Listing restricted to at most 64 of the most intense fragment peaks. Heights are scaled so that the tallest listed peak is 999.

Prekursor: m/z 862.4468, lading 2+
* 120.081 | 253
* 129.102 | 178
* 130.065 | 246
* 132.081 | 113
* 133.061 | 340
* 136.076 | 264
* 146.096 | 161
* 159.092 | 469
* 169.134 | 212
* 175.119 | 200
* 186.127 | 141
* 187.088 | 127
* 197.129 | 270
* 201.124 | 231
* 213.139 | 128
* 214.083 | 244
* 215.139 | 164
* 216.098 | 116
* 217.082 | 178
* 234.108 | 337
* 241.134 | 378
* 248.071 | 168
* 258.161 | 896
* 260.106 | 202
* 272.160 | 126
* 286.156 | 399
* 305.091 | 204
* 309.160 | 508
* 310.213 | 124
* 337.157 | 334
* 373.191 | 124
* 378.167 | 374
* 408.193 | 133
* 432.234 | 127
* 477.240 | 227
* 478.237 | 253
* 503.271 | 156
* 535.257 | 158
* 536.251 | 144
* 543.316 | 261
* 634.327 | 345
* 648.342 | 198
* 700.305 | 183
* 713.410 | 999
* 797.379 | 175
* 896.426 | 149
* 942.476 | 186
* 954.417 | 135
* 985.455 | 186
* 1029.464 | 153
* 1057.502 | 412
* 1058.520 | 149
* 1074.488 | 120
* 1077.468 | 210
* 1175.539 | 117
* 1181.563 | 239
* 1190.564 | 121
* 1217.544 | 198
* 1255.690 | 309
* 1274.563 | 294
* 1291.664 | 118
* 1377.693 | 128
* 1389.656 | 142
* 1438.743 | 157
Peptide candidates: {"WVFNTEAHPVPVLTN": "99%"}
Mods: none
Molecular formula: C81H118N20O22
Explained intensity: 28%
Cleavages seen: 7 of 14
Neutral mass: 1722.879 Da
Order not fixed by the main ion series: W1-V2, N4-H8, P9-V10, P11-V12
Fragment assignments: 133.061 [y1]; 234.108 [y2]; 543.316 [y5]; 1291.664 [y12]; 1438.743 [y13]; 286.156 [b2]; 985.455 [b8]; 1181.563 [b10]; 1377.693 [b12]; 216.098 [y2-18]; 217.082 [y2-17]; 258.161 [a2]; 310.213 [PVL internal]; 120.081 [F immonium]; 159.092 [W immonium]

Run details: Enzyme used for proteolysis: trypsin. The method of fragmentation was HCD.